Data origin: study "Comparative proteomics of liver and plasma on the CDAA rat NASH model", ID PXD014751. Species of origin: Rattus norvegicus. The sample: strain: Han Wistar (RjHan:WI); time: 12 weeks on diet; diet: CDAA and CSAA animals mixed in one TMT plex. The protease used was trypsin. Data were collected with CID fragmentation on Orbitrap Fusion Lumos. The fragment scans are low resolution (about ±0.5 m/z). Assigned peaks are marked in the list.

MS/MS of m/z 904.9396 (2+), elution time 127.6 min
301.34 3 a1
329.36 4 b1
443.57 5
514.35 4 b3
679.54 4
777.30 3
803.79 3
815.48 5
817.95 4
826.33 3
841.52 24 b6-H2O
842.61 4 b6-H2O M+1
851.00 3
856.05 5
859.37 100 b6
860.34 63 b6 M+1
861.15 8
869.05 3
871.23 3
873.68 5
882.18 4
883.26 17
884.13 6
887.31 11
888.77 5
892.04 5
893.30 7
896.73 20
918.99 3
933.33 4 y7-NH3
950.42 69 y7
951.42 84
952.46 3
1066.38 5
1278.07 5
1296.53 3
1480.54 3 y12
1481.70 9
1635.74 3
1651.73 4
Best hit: (tmt)-VNATEDPWNTNYR, 65%; alternatively something else, 35%